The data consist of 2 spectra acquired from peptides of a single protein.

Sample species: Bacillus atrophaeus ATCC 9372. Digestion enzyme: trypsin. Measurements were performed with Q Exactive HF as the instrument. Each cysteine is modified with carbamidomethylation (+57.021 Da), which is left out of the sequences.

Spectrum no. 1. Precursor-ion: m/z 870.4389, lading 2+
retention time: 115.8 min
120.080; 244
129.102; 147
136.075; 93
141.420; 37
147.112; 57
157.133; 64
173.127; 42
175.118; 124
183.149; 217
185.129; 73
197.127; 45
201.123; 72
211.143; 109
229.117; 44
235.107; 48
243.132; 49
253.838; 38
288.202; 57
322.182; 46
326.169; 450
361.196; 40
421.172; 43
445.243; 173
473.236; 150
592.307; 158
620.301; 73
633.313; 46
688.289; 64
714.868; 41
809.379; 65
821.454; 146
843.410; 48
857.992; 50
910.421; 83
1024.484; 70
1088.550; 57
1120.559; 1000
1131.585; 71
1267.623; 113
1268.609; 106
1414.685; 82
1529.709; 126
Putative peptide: PLDFFPLTVNYEER [near certain, 99%]
Marked peaks:
m/z 1120.559: y(9)
m/z 326.169: b(3)
m/z 120.080: immonium F
m/z 183.149: a(2)
m/z 445.243: a(4)
m/z 592.307: a(5)
m/z 473.236: b(4)
m/z 1529.709: y(12)
m/z 175.118: y(1)
m/z 1267.623: y(10)
m/z 211.143: b(2)
m/z 136.075: immonium Y
m/z 910.421: y(7)
m/z 1414.685: y(11)
m/z 620.301: b(5)
m/z 201.123: internal TV
m/z 809.379: y(6)
m/z 229.117: internal LD
m/z 173.127: internal TV-CO

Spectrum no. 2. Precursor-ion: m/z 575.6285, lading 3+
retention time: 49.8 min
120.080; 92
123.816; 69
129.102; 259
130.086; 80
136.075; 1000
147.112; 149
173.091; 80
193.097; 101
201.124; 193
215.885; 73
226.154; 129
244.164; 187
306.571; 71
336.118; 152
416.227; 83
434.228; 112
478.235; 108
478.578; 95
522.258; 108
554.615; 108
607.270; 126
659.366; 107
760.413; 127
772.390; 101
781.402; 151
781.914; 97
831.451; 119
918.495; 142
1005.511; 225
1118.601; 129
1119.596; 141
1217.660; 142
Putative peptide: YGDTAVLSSATASKEPK [near certain, 99%]
Marked peaks:
m/z 136.075: immonium Y
m/z 129.102: y(1)-H2O
m/z 1005.511: y(10)
m/z 201.124: internal LS
m/z 244.164: y(2)
m/z 336.118: b(3)
m/z 781.402: y(16)(2+)
m/z 147.112: y(1)
m/z 918.495: y(9)
m/z 1217.660: y(12)
m/z 1119.596: y(11) 13C
m/z 1118.601: y(11)
m/z 226.154: y(2)-H2O
m/z 760.413: y(7)
m/z 607.270: b(6)
m/z 831.451: y(8)
m/z 659.366: y(6)
m/z 193.097: a(2)
m/z 772.390: y(16)-H2O(2+)
m/z 416.227: y(8)(2+)
m/z 173.091: internal TA
m/z 130.086: y(1)-NH3

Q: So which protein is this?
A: Polyribonucleotide nucleotidyltransferase (pnp, A0ABM5LWP3).

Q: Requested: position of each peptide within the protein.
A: YGDTAVLSSATASKEPK (36-52), PLDFFPLTVNYEER (53-66).

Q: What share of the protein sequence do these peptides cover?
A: 31 of its 705 residues (4%).